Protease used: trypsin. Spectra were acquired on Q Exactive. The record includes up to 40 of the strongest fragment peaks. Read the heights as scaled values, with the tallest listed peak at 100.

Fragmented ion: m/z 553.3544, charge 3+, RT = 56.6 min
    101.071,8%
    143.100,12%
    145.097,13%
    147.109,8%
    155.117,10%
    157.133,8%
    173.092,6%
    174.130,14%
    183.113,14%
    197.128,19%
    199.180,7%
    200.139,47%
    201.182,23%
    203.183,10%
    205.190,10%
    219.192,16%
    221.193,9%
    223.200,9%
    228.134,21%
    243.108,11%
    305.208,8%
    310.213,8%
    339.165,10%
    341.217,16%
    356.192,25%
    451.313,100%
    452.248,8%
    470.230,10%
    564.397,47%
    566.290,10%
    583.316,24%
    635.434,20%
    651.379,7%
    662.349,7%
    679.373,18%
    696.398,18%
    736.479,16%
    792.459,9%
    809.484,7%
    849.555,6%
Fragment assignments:
m/z 101.071: imm(Q)
m/z 145.097: int(TA-CO)
m/z 173.092: int(TA)
m/z 200.139: a2
m/z 228.134: b2
m/z 243.108: int(QN)
m/z 305.208: intact tag
m/z 339.165: b3-NH3
m/z 341.217: int(NLL)
m/z 356.192: b3
m/z 451.313: y1
m/z 470.230: b4
m/z 564.397: y2
m/z 566.290: b5-NH3
m/z 583.316: b5
m/z 635.434: y3
m/z 679.373: b6-NH3
m/z 696.398: b6
m/z 736.479: y4
m/z 792.459: b7-NH3
m/z 809.484: b7
m/z 849.555: y5
Best match: NLQNLLILTAIK(itraq8)
Estimated confidence: 0.99
PTMs: an iTRAQ 8-plex tag on K12
Molecular formula: C69[13C]7H136N19[15N]O20
Precursor error: -1.9 ppm
Matched intensity: 70%
Bonds covered: 10 of 11
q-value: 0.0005
Measured neutral mass: 1657.041 Da